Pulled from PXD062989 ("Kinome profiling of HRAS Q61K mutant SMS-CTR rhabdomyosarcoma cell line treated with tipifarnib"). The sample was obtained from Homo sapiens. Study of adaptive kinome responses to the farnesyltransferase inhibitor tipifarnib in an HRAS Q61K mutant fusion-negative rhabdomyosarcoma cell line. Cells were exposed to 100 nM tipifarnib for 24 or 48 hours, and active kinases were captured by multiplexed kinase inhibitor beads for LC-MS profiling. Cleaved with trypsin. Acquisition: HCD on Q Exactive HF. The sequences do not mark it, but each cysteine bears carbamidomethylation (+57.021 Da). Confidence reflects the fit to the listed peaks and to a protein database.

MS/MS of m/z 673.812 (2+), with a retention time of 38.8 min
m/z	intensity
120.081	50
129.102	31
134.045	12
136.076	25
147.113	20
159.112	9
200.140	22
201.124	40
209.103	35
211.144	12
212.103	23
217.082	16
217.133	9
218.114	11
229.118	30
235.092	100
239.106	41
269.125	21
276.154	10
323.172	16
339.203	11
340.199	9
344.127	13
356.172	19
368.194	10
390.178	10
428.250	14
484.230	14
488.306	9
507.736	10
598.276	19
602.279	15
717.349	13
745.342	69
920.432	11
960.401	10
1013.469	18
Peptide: AHFQNFPNGVTD
Confidence: firm
Next best: none
Formula: C60H83N17O19; Theoretical neutral mass: 1345.6051 Da; Share of listed intensity explained: 60%; Bond coverage: 8 of 11; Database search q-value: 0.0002; Order taken from the database: A1-H2, P7-G9
Interpreted peaks:
120.081	50	imm F
129.102	31	?
134.045	12	y1
136.076	25	?
147.113	20	?
159.112	9	?
200.140	22	?
201.124	40	VT internal
209.103	35	b2
211.144	12	?
212.103	23	PN internal
217.082	16	y2-H2O
217.133	9	?
218.114	11	?
229.118	30	?
235.092	100	y2
239.106	41	?
269.125	21	PNG internal
276.154	10	?
323.172	16	?
339.203	11	?
340.199	9	?
344.127	13	?
356.172	19	b3
368.194	10	PNGV internal
390.178	10	FQN internal
428.250	14	?
484.230	14	b4
488.306	9	?
507.736	10	?
598.276	19	b5
602.279	15	y6
717.349	13	a6
745.342	69	b6
920.432	11	?
960.401	10	?
1013.469	18	b9